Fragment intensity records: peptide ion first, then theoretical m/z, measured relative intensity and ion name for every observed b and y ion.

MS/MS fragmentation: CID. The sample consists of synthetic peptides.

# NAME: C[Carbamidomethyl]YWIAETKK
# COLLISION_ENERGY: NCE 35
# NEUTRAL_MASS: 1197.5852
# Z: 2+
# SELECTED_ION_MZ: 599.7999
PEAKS
253.153(23) <y4 2+>, 275.208(242) <y2>, 324.101(2593) <b2>, 345.213(26) <y6 2+>, 376.255(1252) <y3>, 438.253(392) <y7 2+>, 505.298(1332) <y4>, 510.181(4556) <b3>,
519.785(296) <y8 2+>, 526.747(106) <b8 2+>, 576.335(5303) <y5>, 623.265(886) <b4>, 689.419(5283) <y6>, 694.302(521) <b5>, 823.344(720) <b6>, 875.499(10000) <y7>,
924.392(363) <b7>, 1038.562(311) <y8>, 1052.487(308) <b8>

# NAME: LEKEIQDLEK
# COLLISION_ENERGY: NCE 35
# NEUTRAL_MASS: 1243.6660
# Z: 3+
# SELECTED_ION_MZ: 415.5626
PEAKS
147.113(256) <y1>, 186.118(3) <b3 2+>, 195.123(31) <y3 2+>, 243.134(1387) <b2>, 250.639(28) <b4 2+>, 252.637(62) <y4 2+>, 276.155(199) <y2>, 307.181(567) <b5 2+>,
316.666(408) <y5 2+>, 371.211(724) <b6 2+>, 371.229(724) <b3>, 373.208(210) <y6 2+>, 389.239(931) <y3>, 428.724(560) <b7 2+>, 437.729(26) <y7 2+>, 485.266(211) <b8 2+>,
500.271(339) <b4>, 501.777(10000) <y8 2+>, 504.266(3108) <y4>, 549.787(332) <b9 2+>, 566.298(4878) <y9 2+>, 613.356(400) <b5>, 632.325(820) <y5>, 741.414(85) <b6>,
745.409(170) <y6>, 856.441(268) <b7>, 874.452(380) <y7>, 969.525(67) <b8>

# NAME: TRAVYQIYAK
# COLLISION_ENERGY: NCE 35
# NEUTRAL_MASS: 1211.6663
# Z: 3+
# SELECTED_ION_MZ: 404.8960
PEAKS
147.113(400) <y1>, 165.100(3) <b3 2+>, 191.110(89) <y3 2+>, 214.634(369) <b4 2+>, 218.150(480) <y2>, 247.652(1080) <y4 2+>, 258.156(248) <b2>, 296.166(2417) <b5 2+>,
311.682(1635) <y5 2+>, 329.193(321) <b3>, 360.195(10000) <b6 2+>, 381.213(5537) <y3>, 393.213(2466) <y6 2+>, 416.737(2416) <b7 2+>, 428.262(3870) <b4>, 442.747(58) <y7 2+>,
478.266(238) <y8 2+>, 494.297(8545) <y4>, 498.269(535) <b8 2+>, 533.788(673) <b9 2+>, 556.317(176) <y9 2+>, 591.325(1620) <b5>, 622.356(2888) <y5>, 719.383(1716) <b6>,
785.419(273) <y6>, 832.468(99) <b7>, 955.525(4) <y8>

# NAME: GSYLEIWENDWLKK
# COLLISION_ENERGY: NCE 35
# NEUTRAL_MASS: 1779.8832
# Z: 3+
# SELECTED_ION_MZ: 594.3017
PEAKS
275.208(33) <y2>, 287.689(110) <y4 2+>, 308.124(385) <b3>, 388.292(30) <y3>, 402.224(288) <y6 2+>, 421.208(382) <b4>, 466.745(247) <y7 2+>, 550.251(245) <b5>,
559.785(497) <y8 2+>, 574.371(98) <y4>, 616.327(1324) <y9 2+>, 663.335(170) <b6>, 680.848(5117) <y10 2+>, 689.398(52) <y5>, 737.390(6797) <y11 2+>, 803.441(145) <y6>,
817.896(44) <b13 2+>, 818.922(10000) <y12 2+>, 849.414(66) <b7>, 862.438(10) <y13 2+>, 932.484(79) <y7>, 978.457(14) <b8>, 1092.500(3) <b9>, 1118.563(22) <y8>,
1207.527(5) <b10>, 1231.647(3) <y9>, 1360.690(4) <y10>, 1393.606(1) <b11>, 1473.774(2) <y11>, 1506.690(1) <b12>

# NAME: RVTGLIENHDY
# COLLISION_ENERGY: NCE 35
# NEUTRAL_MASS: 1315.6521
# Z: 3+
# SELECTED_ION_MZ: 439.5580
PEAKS
182.081(1565) <y1>, 217.587(7) <y3 2+>, 256.177(134) <b2>, 264.169(390) <b5 2+>, 274.609(100) <y4 2+>, 297.108(292) <y2>, 320.711(2886) <b6 2+>, 339.130(2250) <y5 2+>,
357.224(563) <b3>, 385.232(2922) <b7 2+>, 395.672(3809) <y6 2+>, 414.246(1034) <b4>, 434.167(139) <y3>, 442.253(11) <b8 2+>, 452.214(111) <y7 2+>, 480.725(85) <y8 2+>,
510.783(562) <b9 2+>, 527.330(10000) <b5>, 531.249(145) <y9 2+>, 548.210(2983) <y4>, 568.296(3599) <b10 2+>, 640.414(1924) <b6>, 677.253(7329) <y5>, 769.457(178) <b7>,
790.337(626) <y6>, 960.442(5) <y8>

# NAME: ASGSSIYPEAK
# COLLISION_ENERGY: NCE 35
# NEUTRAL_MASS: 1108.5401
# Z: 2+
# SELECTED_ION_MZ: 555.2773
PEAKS
159.076(166) <b2>, 216.098(116) <b3>, 218.150(653) <y2>, 303.130(1057) <b4>, 304.158(99) <y5 2+>, 347.193(190) <y3>, 360.700(29) <y6 2+>, 390.162(582) <b5>,
404.216(239) <y7 2+>, 444.245(7588) <y4>, 447.732(124) <y8 2+>, 476.243(873) <y9 2+>, 503.246(2612) <b6>, 519.759(3557) <y10 2+>, 607.309(10000) <y5>, 666.309(2676) <b7>,
720.393(3640) <y6>, 763.362(146) <b8>, 807.425(4336) <y7>, 892.405(828) <b9>, 894.457(917) <y8>, 951.478(3281) <y9>, 963.442(585) <b10>, 1038.510(105) <y10>

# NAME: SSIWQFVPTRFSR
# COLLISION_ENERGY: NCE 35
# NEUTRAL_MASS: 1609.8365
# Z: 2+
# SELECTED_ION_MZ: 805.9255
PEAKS
262.151(317) <y2>, 288.155(355) <b3>, 382.214(698) <y6 2+>, 409.219(2050) <y3>, 431.748(670) <y7 2+>, 474.235(3132) <b4>, 505.283(1486) <y8 2+>, 565.320(881) <y4>,
569.312(2028) <y9 2+>, 602.293(1615) <b5>, 662.352(6108) <y10 2+>, 666.368(823) <y5>, 675.354(1106) <b11 2+>, 718.870(3059) <b12 2+>, 718.893(3059) <y11 2+>, 749.362(4336) <b6>,
762.410(2444) <y12 2+>, 763.421(10000) <y6>, 848.430(1377) <b7>, 862.489(2522) <y7>, 945.483(287) <b8>, 1009.558(3547) <y8>, 1046.531(259) <b9>, 1137.616(2256) <y9>,
1202.632(2188) <b10>, 1323.696(578) <y10>, 1349.700(1041) <b11>, 1436.732(5664) <b12>, 1436.780(5664) <y11>

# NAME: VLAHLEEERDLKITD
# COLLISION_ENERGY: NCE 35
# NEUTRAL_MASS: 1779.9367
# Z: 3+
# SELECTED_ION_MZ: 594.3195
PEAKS
211.132(261) <b4 2+>, 213.160(1263) <b2>, 235.092(824) <y2>, 284.197(357) <b3>, 295.181(115) <y5 2+>, 332.195(943) <b6 2+>, 348.177(1572) <y3>, 396.716(333) <b7 2+>,
421.256(493) <b4>, 430.745(560) <y7 2+>, 461.237(4622) <b8 2+>, 476.271(584) <y4>, 495.267(3430) <y8 2+>, 534.340(909) <b5>, 539.288(806) <b9 2+>, 559.788(1409) <y9 2+>,
589.356(132) <y5>, 596.801(82) <b10 2+>, 624.309(980) <y10 2+>, 653.344(806) <b11 2+>, 663.382(882) <b6>, 680.851(2859) <y11 2+>, 704.383(321) <y6>, 717.391(2025) <b12 2+>,
749.381(3372) <y12 2+>, 773.933(1779) <b13 2+>, 784.899(10000) <y13 2+>, 792.425(1339) <b7>, 824.457(3569) <b14 2+>, 841.441(982) <y14 2+>, 860.484(258) <y7>, 921.468(203) <b8>,
989.526(73) <y8>, 1077.569(29) <b9>, 1118.569(59) <y9>, 1247.611(59) <y10>, 1305.680(46) <b11>

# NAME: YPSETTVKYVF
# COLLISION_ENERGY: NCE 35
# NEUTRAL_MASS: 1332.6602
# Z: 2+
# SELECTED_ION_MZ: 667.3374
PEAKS
261.123(879) <b2>, 265.155(995) <y2>, 328.194(23) <y5 2+>, 348.155(289) <b3>, 378.718(15) <y6 2+>, 428.218(449) <y3>, 429.242(147) <y7 2+>, 453.732(576) <b8 2+>,
477.198(1260) <b4>, 535.264(3513) <b9 2+>, 537.279(133) <y9 2+>, 556.313(2164) <y4>, 578.246(929) <b5>, 584.798(10000) <b10 2+>, 585.806(4600) <y10 2+>, 655.381(939) <y5>,
679.293(292) <b6>, 756.429(959) <y6>, 778.362(3645) <b7>, 857.477(1735) <y7>, 906.457(3679) <b8>, 986.519(751) <y8>, 1069.520(2744) <b9>, 1073.551(2556) <y9>,
1168.589(2930) <b10>, 1170.604(341) <y10>